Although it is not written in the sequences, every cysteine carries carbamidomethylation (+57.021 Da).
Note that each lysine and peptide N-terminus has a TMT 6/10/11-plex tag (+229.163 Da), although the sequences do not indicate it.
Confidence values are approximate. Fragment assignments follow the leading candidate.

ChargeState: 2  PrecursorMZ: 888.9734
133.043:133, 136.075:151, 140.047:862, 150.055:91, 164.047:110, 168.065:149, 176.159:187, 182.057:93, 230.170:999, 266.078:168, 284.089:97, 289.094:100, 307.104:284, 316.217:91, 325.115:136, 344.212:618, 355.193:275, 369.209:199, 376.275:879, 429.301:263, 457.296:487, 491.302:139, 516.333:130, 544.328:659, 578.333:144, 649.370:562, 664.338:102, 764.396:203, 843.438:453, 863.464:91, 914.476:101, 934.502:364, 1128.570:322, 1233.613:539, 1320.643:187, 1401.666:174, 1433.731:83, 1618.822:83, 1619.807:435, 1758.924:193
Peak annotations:
- y1, 376.28
- y2, 491.30
- y3, 578.33
- y4, 649.37
- y5, 764.40
- y6, 863.46
- y7, 934.50
- y10, 1233.61
- y11, 1320.64
- y12, 1433.73
- b1, 344.21
- b2, 457.30
- b3, 544.33
- b6, 843.44
- b7, 914.48
- b9, 1128.57
- b12, 1401.67
- a1, 316.22
- a2, 429.30
- a3, 516.33
- tag ion, 230.17
Top candidate: NLSPSDAVDASDK, near certain
Monoisotopic mass: 1775.9307 Da
Error: +0.9 ppm
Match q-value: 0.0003
Order not fixed by the main ion series: P4-D6

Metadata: The sample originates from Nematostella vectensis. Recorded for this sample: material: decellularized mesoglea (extracellular matrix). Digested with trypsin. The mass spectrometer was Q Exactive.